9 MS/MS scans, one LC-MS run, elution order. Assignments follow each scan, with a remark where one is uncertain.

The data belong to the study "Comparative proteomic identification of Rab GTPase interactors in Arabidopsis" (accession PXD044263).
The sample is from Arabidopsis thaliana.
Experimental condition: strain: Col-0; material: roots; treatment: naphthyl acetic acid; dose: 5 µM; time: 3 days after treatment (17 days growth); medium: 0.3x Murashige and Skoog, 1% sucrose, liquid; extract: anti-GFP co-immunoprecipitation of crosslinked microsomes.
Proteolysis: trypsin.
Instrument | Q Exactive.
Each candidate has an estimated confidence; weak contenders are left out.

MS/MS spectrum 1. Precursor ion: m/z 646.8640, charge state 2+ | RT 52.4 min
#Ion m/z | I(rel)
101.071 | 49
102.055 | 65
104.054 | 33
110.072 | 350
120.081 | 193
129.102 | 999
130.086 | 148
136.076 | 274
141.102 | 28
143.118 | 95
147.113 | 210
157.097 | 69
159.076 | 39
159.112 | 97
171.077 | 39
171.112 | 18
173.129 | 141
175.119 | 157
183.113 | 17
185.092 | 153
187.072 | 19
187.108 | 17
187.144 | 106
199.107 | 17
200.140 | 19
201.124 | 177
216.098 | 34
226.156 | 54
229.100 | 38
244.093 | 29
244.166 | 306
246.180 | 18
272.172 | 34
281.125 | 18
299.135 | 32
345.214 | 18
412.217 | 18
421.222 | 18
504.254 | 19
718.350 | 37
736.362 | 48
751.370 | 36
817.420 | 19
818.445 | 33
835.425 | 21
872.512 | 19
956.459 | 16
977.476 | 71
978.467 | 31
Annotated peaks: y1 +K 147.113, y2 +P 244.166, y3 +T 345.214, y8 872.512, b2 +[Acetyl]-AG 171.077, b4 +IH 421.222, b7 +TVD 736.362, b8 +V 835.425, y1-H2O 129.102, y1-NH3 130.086, y2-H2O 226.156, b5-H2O 504.254, b7-H2O 718.350, b8-H2O 817.420, immonium H 110.072
Suggested sequence: [Acetyl]-AGIHTVDVLTPK
Est. probability: 0.90
Share of listed intensity explained: 51%

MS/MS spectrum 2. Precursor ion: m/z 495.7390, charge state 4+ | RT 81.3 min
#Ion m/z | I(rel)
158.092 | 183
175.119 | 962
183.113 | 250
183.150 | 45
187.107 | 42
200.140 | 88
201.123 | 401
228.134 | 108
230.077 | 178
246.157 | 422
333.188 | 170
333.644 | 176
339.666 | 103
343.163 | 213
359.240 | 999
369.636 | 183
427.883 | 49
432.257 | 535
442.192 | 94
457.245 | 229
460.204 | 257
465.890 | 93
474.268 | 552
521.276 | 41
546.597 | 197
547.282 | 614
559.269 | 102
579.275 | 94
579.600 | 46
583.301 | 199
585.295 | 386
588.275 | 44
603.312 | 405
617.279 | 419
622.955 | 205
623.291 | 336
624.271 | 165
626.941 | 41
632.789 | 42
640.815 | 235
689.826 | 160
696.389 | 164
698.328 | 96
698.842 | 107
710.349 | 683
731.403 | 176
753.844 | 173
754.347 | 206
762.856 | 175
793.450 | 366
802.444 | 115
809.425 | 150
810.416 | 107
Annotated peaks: y1 +R 175.119, y2 +A 246.157, y3 +L 359.240, y4 +D 474.268, y5 +E 603.312, y6 +K 731.403, y7 +A 802.444, y12 2+ 698.328, y12 3+ 465.890, y13 2+ +E 762.856, y14 3+ +L 546.597, y16 3+ +ND 622.955, b2 +LN 228.134, b3 +D 343.163, b5 +LE 585.295, b13 2+ 753.844, y1-NH3 158.092, y4-NH3 457.245, y9-NH3 2+ 521.276, y12-NH3 2+ 689.826, y13-NH3 2+ 754.347, a2 200.140, int ND 230.077, y16 3+ iso1 623.291
Suggested sequence: LNDLEDALQQAKEDLAR + a calcium ion in place of two protons (+37.947 Da) (site open)
Est. probability: 0.90

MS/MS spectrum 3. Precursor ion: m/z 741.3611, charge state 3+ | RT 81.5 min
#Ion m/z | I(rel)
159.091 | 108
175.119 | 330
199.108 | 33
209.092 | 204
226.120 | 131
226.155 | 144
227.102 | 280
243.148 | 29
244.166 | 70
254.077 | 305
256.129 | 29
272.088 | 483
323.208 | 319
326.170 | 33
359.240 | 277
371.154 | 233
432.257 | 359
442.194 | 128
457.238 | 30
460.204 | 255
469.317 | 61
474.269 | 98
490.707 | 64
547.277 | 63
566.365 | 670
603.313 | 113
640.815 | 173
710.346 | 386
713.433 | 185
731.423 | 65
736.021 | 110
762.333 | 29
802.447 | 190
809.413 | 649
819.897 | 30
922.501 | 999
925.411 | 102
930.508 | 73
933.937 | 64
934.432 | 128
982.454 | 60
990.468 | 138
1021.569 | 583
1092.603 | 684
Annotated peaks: y1 +R 175.119, y3 +LA 359.240, y4 +D 474.269, y5 +E 603.313, y7 +AK 802.447, y8 +Q 930.508, y16 2+ 933.937, y17 2+ +L 990.468, b2 +NK 243.148, b8 2+ 490.707, y4-NH3 457.238, y16-NH3 2+ 925.411, b2-NH3 226.120, y16 2+ iso1 934.432
Suggested sequence: NKLNDLEDALQQAKEDLAR + a calcium ion in place of two protons (+37.947 Da) (site open)
Est. probability: 0.90

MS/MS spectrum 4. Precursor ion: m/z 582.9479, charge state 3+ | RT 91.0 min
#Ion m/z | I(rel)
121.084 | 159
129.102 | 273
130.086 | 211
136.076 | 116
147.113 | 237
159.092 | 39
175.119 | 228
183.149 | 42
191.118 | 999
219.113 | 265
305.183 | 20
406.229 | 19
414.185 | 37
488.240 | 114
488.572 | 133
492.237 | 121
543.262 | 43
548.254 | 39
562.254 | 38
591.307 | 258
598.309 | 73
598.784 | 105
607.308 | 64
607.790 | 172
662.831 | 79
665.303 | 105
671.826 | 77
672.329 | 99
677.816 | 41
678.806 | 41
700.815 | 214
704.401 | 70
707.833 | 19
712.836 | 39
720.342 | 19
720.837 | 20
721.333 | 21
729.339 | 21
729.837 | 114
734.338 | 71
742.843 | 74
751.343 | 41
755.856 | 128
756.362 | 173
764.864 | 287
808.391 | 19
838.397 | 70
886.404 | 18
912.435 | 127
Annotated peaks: y1 +K 147.113, y3 +SA 305.183, y4 +T 406.229, y11 2+ 607.308, y12 2+ +E 671.826, y13 2+ +D 729.339, y14 2+ +A 764.864, y15 2+ +F 838.397, b2 +AF 219.113, y1-H2O 129.102, y1-NH3 130.086, y11-H2O 2+ 598.309, y12-H2O 2+ 662.831, y13-H2O 2+ 720.342, y13-NH3 2+ 720.837, y14-H2O 2+ 755.856, a2 191.118, y12 2+ iso1 672.329, y13-NH3 2+ iso1 721.333, y14-H2O 2+ iso1 756.362
Suggested sequence: AFADELGIPFLETSAK with a calcium ion in place of two protons (+37.947 Da); the site is not settled
Est. probability: 0.90

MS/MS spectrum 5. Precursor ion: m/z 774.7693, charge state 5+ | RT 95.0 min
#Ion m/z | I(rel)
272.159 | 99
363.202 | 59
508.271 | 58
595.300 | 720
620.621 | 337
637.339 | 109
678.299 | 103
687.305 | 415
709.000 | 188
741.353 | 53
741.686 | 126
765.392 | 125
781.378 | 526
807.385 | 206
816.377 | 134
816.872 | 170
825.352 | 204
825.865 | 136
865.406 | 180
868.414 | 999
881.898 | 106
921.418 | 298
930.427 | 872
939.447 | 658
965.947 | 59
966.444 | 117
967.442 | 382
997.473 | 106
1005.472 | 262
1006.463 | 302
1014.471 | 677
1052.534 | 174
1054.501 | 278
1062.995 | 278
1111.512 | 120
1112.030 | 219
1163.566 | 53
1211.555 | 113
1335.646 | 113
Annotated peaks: y3 +FWR 508.271, y4 +S 595.300, y5 +W 781.378, y6 +S 868.414, y7 +A 939.447, y8 +L 1052.534, y11 2+ +PGE[Cation:K] 687.305, y13 2+ +FE 825.352, y14 2+ +L 881.898, y15 2+ +P 930.427, y16 2+ +A 965.947, y17 2+ +P 1014.471, y18 2+ +P 1062.995, y19 2+ +P 1111.512, b20 2+ 1054.501, y7-H2O 921.418, y11-H2O 2+ 678.299, y17-H2O 2+ 1005.472, b7-H2O 637.339, b8-H2O 765.392, b10-H2O 967.442, b12-NH3 1211.555, b15-NH3 2+ 816.377, b19-NH3 2+ 997.473, int IGT 272.159, int PPPA 363.202, b15-NH3 2+ iso1 816.872, y16 2+ iso1 966.444
Suggested sequence: QPIGTSAQSDKDYKEPPPAPLFEPGELASWSFWR with a potassium ion in place of a proton (+37.956 Da) (unlocalised)
Est. probability: 0.40

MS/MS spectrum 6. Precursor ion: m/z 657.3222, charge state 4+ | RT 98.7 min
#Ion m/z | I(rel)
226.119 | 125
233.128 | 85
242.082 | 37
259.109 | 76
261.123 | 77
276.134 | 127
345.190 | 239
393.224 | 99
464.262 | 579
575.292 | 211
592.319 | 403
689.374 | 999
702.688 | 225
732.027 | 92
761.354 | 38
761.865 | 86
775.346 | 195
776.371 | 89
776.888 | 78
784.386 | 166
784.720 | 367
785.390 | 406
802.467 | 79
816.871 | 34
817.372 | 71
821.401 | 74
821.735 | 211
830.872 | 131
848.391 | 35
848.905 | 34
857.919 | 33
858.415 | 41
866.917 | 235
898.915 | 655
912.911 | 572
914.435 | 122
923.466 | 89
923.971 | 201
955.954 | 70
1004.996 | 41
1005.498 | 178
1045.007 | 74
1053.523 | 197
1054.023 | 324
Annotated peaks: y3 +FAR 393.224, y4 +A 464.262, y5 +Q 592.319, y6 +P 689.374, y6 2+ 345.190, y14 2+ 785.390, y15 2+ +Y 866.917, y16 2+ +I 923.466, y17 2+ +Y 1004.996, y18 2+ +P 1053.523, b2 +FQ 276.134, y5-NH3 575.292, y15-H2O 2+ 857.919, y15-NH3 2+ 858.415, y18-NH3 2+ 1045.007, b2-NH3 259.109, int PQ 226.119, int PY-CO 233.128, int PY 261.123, y18 2+ iso1 1054.023
Suggested sequence: FQGTSPYIYPLYGLGELPQAFAR and a calcium ion in place of two protons (+37.947 Da), position not fixed by the fragments
Est. probability: 0.90

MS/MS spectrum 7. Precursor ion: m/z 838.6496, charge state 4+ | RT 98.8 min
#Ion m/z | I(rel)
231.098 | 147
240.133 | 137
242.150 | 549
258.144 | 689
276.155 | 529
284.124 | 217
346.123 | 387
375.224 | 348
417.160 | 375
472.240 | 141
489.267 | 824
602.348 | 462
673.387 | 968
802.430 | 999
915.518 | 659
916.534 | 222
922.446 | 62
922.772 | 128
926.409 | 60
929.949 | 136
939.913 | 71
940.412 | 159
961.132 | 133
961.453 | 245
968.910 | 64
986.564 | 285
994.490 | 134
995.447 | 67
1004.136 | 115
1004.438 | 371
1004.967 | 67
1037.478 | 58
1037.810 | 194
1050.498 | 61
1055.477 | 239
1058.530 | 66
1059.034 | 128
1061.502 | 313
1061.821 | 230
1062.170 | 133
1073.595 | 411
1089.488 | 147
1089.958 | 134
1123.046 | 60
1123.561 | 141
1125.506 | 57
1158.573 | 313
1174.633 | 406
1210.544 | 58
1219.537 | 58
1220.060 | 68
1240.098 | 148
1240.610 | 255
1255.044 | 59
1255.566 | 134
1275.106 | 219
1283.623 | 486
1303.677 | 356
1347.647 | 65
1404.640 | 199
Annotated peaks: y2 +EK 276.155, y3 +V 375.224, y4 +N 489.267, y5 +L 602.348, y6 +A 673.387, y7 +E 802.430, y8 +L 915.518, y9 +A 986.564, y10 +S 1073.595, y11 +T 1174.633, y12 +E 1303.677, y18 2+ 994.490, y19 2+ +K 1058.530, y20 2+ +E 1123.046, y21 2+ +A 1158.573, y22 2+ +Y 1240.098, y23 2+ +S 1283.623, y24 2+ +Q 1347.647, y25 3+ +A 922.446, y28 3+ +TED 1037.478, b3 +AVA 242.150, b5 +TE 472.240, b20 2+ 1089.488, y2-H2O 258.144, y23-NH3 2+ 1275.106, b23-NH3 2+ 1210.544, int TE 231.098, int TED 346.123, int ATED 417.160, y25 3+ iso1 922.772, y28 3+ iso1 1037.810, y19 2+ iso1 1059.034, y22 2+ iso1 1240.610
Suggested sequence: AVATEDAQSYAEKEGLSFIETSALEALNVEK, carrying a calcium ion in place of two protons (+37.947 Da) at an undetermined site
Est. probability: 0.90

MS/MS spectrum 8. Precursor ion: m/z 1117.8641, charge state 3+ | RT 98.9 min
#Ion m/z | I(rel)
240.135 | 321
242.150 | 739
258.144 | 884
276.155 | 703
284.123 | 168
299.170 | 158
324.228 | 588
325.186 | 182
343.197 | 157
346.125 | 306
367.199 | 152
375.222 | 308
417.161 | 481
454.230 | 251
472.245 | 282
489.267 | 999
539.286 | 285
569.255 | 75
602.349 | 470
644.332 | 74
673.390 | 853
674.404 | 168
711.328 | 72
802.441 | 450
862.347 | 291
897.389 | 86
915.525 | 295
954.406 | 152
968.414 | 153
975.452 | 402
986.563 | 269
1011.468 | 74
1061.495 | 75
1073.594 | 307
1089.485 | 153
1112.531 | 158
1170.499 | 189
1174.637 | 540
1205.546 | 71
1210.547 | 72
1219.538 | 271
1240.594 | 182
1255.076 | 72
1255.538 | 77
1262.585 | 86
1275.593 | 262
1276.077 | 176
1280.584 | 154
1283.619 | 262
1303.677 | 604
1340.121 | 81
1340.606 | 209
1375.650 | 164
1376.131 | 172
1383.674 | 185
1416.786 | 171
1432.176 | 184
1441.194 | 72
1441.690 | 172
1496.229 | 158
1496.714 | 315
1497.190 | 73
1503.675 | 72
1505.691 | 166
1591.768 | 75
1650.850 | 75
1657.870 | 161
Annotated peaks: y2 +EK 276.155, y3 +V 375.222, y4 +N 489.267, y5 +L 602.349, y6 +A 673.390, y7 +E 802.441, y8 +L 915.525, y9 +A 986.563, y10 +S 1073.594, y11 +T 1174.637, y12 +E 1303.677, y13 +I 1416.786, y15 +SF 1650.850, y23 2+ 1283.619, b3 +AVA 242.150, b4 +T 343.197, b5 +E 472.245, b18 2+ 968.414, b20 2+ +IE 1089.485, b24 2+ 1275.593, b25 2+ +E 1340.121, b27 2+ +AL 1432.176, y2-H2O 258.144, y27-NH3 2+ 1496.714, b4-H2O 325.186, b5-H2O 454.230, b6-H2O 569.255, b23-NH3 2+ 1210.547, int ALN 299.170, int TED 346.125, int ATED 417.161
Suggested sequence: AVATEDAQSYAEKEGLSFIETSALEALNVEK with a calcium ion in place of two protons (+37.947 Da); the site is not settled
Est. probability: 0.90

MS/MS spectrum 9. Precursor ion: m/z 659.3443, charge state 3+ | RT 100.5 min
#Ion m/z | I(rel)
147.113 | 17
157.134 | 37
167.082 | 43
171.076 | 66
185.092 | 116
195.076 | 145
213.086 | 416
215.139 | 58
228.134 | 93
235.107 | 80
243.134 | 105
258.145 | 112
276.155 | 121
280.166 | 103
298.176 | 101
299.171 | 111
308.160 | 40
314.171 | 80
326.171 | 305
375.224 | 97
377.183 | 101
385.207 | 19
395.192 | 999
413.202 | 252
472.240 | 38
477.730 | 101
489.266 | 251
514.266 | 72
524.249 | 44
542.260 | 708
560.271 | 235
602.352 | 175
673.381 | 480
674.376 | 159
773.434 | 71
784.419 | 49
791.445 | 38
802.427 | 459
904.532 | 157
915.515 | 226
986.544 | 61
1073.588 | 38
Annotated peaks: y1 +K 147.113, y2 +E 276.155, y3 +V 375.224, y4 +N 489.266, y5 +L 602.352, y6 +A 673.381, y7 +E 802.427, y8 +L 915.515, y9 +A 986.544, y10 +S 1073.588, b2 +[Delta:H(2)C(2)]-EG 213.086, b3 +L 326.171, b4 +S 413.202, b5 +F 560.271, y2-H2O 258.145, y4-NH3 472.240, y7-H2O 784.419, b2-H2O 195.076, b3-H2O 308.160, b4-H2O 395.192, b5-H2O 542.260, a2 185.092, a3 298.176, a4 385.207, int IE-CO 215.139, int LN 228.134, int SF 235.107, int IE 243.134, int ALN 299.171, int ALE 314.171
Suggested sequence: [Delta:H(2)C(2)]-EGLSFIETSALEALNVEK
Est. probability: 0.90
Share of listed intensity explained: 86%